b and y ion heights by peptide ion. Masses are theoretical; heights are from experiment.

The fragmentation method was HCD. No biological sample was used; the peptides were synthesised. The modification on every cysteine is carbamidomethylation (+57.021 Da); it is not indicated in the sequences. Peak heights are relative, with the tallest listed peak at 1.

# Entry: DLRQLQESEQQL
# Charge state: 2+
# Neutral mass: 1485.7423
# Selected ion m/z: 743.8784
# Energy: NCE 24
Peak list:
m/z = 132.102 | I = 0.040 | ann = y1
m/z = 229.118 | I = 0.034 | ann = b2
m/z = 260.160 | I = 0.643 | ann = y2
m/z = 377.714 | I = 0.013 | ann = b6 2+
m/z = 385.219 | I = 0.217 | ann = b3
m/z = 388.219 | I = 0.263 | ann = y3
m/z = 442.235 | I = 0.091 | ann = b7 2+
m/z = 485.751 | I = 0.080 | ann = b8 2+
m/z = 513.278 | I = 0.111 | ann = b4
m/z = 517.262 | I = 0.048 | ann = y4
m/z = 550.273 | I = 0.216 | ann = b9 2+
m/z = 604.294 | I = 0.166 | ann = y5
m/z = 614.302 | I = 0.479 | ann = b10 2+
m/z = 626.362 | I = 0.573 | ann = b5
m/z = 629.823 | I = 0.020 | ann = y10 2+
m/z = 678.331 | I = 1.000 | ann = b11 2+
m/z = 733.336 | I = 0.147 | ann = y6
m/z = 754.421 | I = 0.886 | ann = b6
m/z = 861.395 | I = 0.115 | ann = y7
m/z = 883.463 | I = 0.820 | ann = b7
m/z = 970.495 | I = 0.371 | ann = b8
m/z = 974.479 | I = 0.022 | ann = y8
m/z = 1099.538 | I = 0.813 | ann = b9
m/z = 1102.537 | I = 0.031 | ann = y9
m/z = 1227.596 | I = 0.665 | ann = b10
m/z = 1258.639 | I = 0.014 | ann = y10
m/z = 1355.655 | I = 0.012 | ann = b11

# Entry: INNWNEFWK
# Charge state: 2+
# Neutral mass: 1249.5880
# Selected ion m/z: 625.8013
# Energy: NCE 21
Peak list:
m/z = 147.113 | I = 0.224 | ann = y1
m/z = 228.134 | I = 0.624 | ann = b2
m/z = 333.192 | I = 0.220 | ann = y2
m/z = 342.177 | I = 0.181 | ann = b3
m/z = 480.261 | I = 0.157 | ann = y3
m/z = 512.238 | I = 0.140 | ann = y7 2+
m/z = 528.257 | I = 0.072 | ann = b4
m/z = 569.259 | I = 0.308 | ann = y8 2+
m/z = 642.299 | I = 0.028 | ann = b5
m/z = 723.346 | I = 0.376 | ann = y5
m/z = 771.342 | I = 0.040 | ann = b6
m/z = 909.425 | I = 0.369 | ann = y6
m/z = 918.410 | I = 0.049 | ann = b7
m/z = 1023.468 | I = 1.000 | ann = y7
m/z = 1104.490 | I = 0.068 | ann = b8
m/z = 1137.511 | I = 0.365 | ann = y8

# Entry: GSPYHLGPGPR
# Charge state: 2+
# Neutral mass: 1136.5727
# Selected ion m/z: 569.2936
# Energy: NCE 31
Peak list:
m/z = 145.061 | I = 0.069 | ann = b2
m/z = 175.119 | I = 0.089 | ann = y1
m/z = 242.114 | I = 0.107 | ann = b3
m/z = 367.209 | I = 0.290 | ann = y7 2+
m/z = 426.246 | I = 0.116 | ann = y4
m/z = 448.741 | I = 0.083 | ann = y8 2+
m/z = 483.267 | I = 0.506 | ann = y5
m/z = 497.267 | I = 1.000 | ann = y9 2+
m/z = 540.783 | I = 0.097 | ann = y10 2+
m/z = 542.236 | I = 0.131 | ann = b5
m/z = 596.352 | I = 0.396 | ann = y6
m/z = 655.320 | I = 0.173 | ann = b6
m/z = 712.341 | I = 0.040 | ann = b7
m/z = 733.410 | I = 0.297 | ann = y7
m/z = 896.474 | I = 0.117 | ann = y8
m/z = 993.526 | I = 0.076 | ann = y9

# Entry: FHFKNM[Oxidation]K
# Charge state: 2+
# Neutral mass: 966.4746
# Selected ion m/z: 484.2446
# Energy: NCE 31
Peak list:
m/z = 147.113 | I = 0.085 | ann = y1
m/z = 285.135 | I = 1.000 | ann = b2
m/z = 294.148 | I = 0.067 | ann = y2
m/z = 408.191 | I = 0.141 | ann = y3
m/z = 410.710 | I = 0.626 | ann = y6 2+
m/z = 432.203 | I = 0.145 | ann = b3
m/z = 536.286 | I = 0.109 | ann = y4
m/z = 560.298 | I = 0.015 | ann = b4
m/z = 674.341 | I = 0.028 | ann = b5
m/z = 683.354 | I = 0.545 | ann = y5
m/z = 820.413 | I = 0.031 | ann = y6

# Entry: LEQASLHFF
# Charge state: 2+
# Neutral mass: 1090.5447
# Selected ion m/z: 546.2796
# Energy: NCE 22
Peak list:
m/z = 166.086 | I = 0.156 | ann = y1
m/z = 243.134 | I = 0.856 | ann = b2
m/z = 313.155 | I = 0.111 | ann = y2
m/z = 325.668 | I = 0.022 | ann = y5 2+
m/z = 371.193 | I = 0.306 | ann = b3
m/z = 390.206 | I = 0.030 | ann = b7 2+
m/z = 425.216 | I = 0.460 | ann = y7 2+
m/z = 442.230 | I = 0.114 | ann = b4
m/z = 450.214 | I = 0.145 | ann = y3
m/z = 463.740 | I = 0.088 | ann = b8 2+
m/z = 489.738 | I = 0.124 | ann = y8 2+
m/z = 529.262 | I = 0.040 | ann = b5
m/z = 563.298 | I = 0.094 | ann = y4
m/z = 642.346 | I = 0.026 | ann = b6
m/z = 650.330 | I = 0.378 | ann = y5
m/z = 721.367 | I = 0.577 | ann = y6
m/z = 779.405 | I = 0.087 | ann = b7
m/z = 849.425 | I = 1.000 | ann = y7
m/z = 926.473 | I = 0.070 | ann = b8
m/z = 978.468 | I = 0.180 | ann = y8

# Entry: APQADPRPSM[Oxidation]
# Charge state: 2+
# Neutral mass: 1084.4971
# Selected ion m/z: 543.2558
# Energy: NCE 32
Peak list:
m/z = 166.053 | I = 0.089 | ann = y1
m/z = 169.097 | I = 0.096 | ann = b2
m/z = 253.085 | I = 0.008 | ann = y2
m/z = 297.156 | I = 0.072 | ann = b3
m/z = 302.150 | I = 0.021 | ann = y5 2+
m/z = 350.138 | I = 0.046 | ann = y3
m/z = 359.663 | I = 0.004 | ann = y6 2+
m/z = 368.193 | I = 0.035 | ann = b4
m/z = 459.211 | I = 0.016 | ann = y8 2+
m/z = 460.733 | I = 0.003 | ann = b9 2+
m/z = 483.220 | I = 0.087 | ann = b5
m/z = 506.239 | I = 0.010 | ann = y4
m/z = 507.737 | I = 0.306 | ann = y9 2+
m/z = 603.292 | I = 1.000 | ann = y5
m/z = 718.319 | I = 0.050 | ann = y6
m/z = 736.374 | I = 0.012 | ann = b7
m/z = 789.356 | I = 0.112 | ann = y7
m/z = 917.415 | I = 0.124 | ann = y8
m/z = 920.458 | I = 0.024 | ann = b9
m/z = 1014.467 | I = 0.007 | ann = y9

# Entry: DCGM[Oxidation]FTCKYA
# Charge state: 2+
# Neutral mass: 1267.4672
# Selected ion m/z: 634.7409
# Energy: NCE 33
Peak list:
m/z = 253.118 | I = 0.819 | ann = y2
m/z = 276.065 | I = 0.822 | ann = b2
m/z = 333.086 | I = 1.000 | ann = b3
m/z = 381.213 | I = 0.623 | ann = y3
m/z = 480.122 | I = 0.523 | ann = b4
m/z = 508.685 | I = 0.020 | ann = b8 2+
m/z = 541.244 | I = 0.326 | ann = y4
m/z = 577.227 | I = 0.012 | ann = y9 2+
m/z = 627.190 | I = 0.136 | ann = b5
m/z = 642.292 | I = 0.260 | ann = y5
m/z = 728.238 | I = 0.108 | ann = b6
m/z = 789.360 | I = 0.206 | ann = y6
m/z = 888.268 | I = 0.067 | ann = b7
m/z = 936.395 | I = 0.053 | ann = y7
m/z = 993.417 | I = 0.247 | ann = y8
m/z = 1016.363 | I = 0.025 | ann = b8

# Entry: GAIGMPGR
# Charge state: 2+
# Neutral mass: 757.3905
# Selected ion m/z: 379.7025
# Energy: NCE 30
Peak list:
m/z = 129.066 | I = 0.058 | ann = b2
m/z = 175.119 | I = 0.121 | ann = y1
m/z = 230.620 | I = 0.005 | ann = y4 2+
m/z = 232.140 | I = 0.010 | ann = y2
m/z = 242.150 | I = 0.021 | ann = b3
m/z = 299.171 | I = 0.022 | ann = b4
m/z = 315.673 | I = 0.011 | ann = y6 2+
m/z = 329.193 | I = 0.347 | ann = y3
m/z = 460.234 | I = 0.137 | ann = y4
m/z = 517.255 | I = 1.000 | ann = y5
m/z = 630.339 | I = 0.145 | ann = y6

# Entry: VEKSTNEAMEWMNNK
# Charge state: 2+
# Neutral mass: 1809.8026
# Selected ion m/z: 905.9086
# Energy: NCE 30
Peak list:
m/z = 147.113 | I = 0.104 | ann = y1
m/z = 375.199 | I = 0.282 | ann = y3
m/z = 444.245 | I = 0.156 | ann = b4
m/z = 506.239 | I = 0.127 | ann = y4
m/z = 692.318 | I = 0.376 | ann = y5
m/z = 791.853 | I = 1.000 | ann = y13 2+
m/z = 821.361 | I = 0.311 | ann = y6
m/z = 856.374 | I = 0.267 | ann = y14 2+
m/z = 952.402 | I = 0.242 | ann = y7
m/z = 1023.439 | I = 0.385 | ann = y8
m/z = 1119.499 | I = 0.144 | ann = b10
m/z = 1152.481 | I = 0.112 | ann = y9
m/z = 1266.524 | I = 0.103 | ann = y10
m/z = 1367.572 | I = 0.238 | ann = y11
m/z = 1454.604 | I = 0.508 | ann = y12

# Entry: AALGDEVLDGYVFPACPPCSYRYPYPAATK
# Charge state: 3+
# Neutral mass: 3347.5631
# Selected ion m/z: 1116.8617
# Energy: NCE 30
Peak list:
m/z = 143.081 | I = 0.038 | ann = b2
m/z = 147.113 | I = 0.021 | ann = y1
m/z = 248.160 | I = 0.076 | ann = y2
m/z = 256.166 | I = 0.049 | ann = b3
m/z = 313.187 | I = 0.038 | ann = b4
m/z = 319.198 | I = 0.060 | ann = y3
m/z = 428.214 | I = 0.092 | ann = b5
m/z = 487.287 | I = 0.298 | ann = y5
m/z = 557.257 | I = 0.189 | ann = b6
m/z = 656.325 | I = 0.264 | ann = b7
m/z = 747.404 | I = 0.066 | ann = y7
m/z = 769.409 | I = 0.071 | ann = b8
m/z = 787.377 | I = 0.057 | ann = y13 2+
m/z = 835.903 | I = 0.705 | ann = y14 2+
m/z = 884.436 | I = 0.062 | ann = b9
m/z = 915.919 | I = 0.188 | ann = y15 2+
m/z = 941.457 | I = 0.044 | ann = b10
m/z = 951.437 | I = 0.036 | ann = y16 2+
m/z = 999.964 | I = 1.000 | ann = y17 2+
m/z = 1066.568 | I = 0.028 | ann = y9
m/z = 1073.498 | I = 0.618 | ann = y18 2+
m/z = 1104.521 | I = 0.068 | ann = b11
m/z = 1123.032 | I = 0.203 | ann = y19 2+
m/z = 1203.589 | I = 0.047 | ann = b12
m/z = 1204.564 | I = 0.105 | ann = y20 2+
m/z = 1229.631 | I = 0.025 | ann = y10
m/z = 1233.074 | I = 0.227 | ann = y21 2+
m/z = 1290.588 | I = 0.229 | ann = y22 2+
m/z = 1316.663 | I = 0.023 | ann = y11
m/z = 1347.130 | I = 0.242 | ann = y23 2+
m/z = 1350.658 | I = 0.021 | ann = b13
m/z = 1396.664 | I = 0.068 | ann = y24 2+
m/z = 1461.186 | I = 0.017 | ann = y25 2+
m/z = 1518.699 | I = 0.021 | ann = y26 2+
m/z = 1573.747 | I = 0.049 | ann = y13
m/z = 1670.800 | I = 0.272 | ann = y14
m/z = 1830.830 | I = 0.027 | ann = y15
m/z = 1998.920 | I = 0.062 | ann = y17

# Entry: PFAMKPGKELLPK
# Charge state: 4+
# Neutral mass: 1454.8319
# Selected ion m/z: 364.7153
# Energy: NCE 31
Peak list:
m/z = 122.586 | I = 0.038 | ann = y2 2+
m/z = 147.113 | I = 0.400 | ann = y1
m/z = 244.166 | I = 1.000 | ann = y2
m/z = 245.128 | I = 0.355 | ann = b2
m/z = 294.520 | I = 0.103 | ann = y8 3+
m/z = 316.166 | I = 0.880 | ann = b3
m/z = 441.276 | I = 0.266 | ann = y8 2+
m/z = 447.206 | I = 0.125 | ann = b4
m/z = 599.376 | I = 0.061 | ann = y5
m/z = 606.363 | I = 0.091 | ann = y11 2+
m/z = 784.493 | I = 0.056 | ann = y7
m/z = 881.545 | I = 0.114 | ann = y8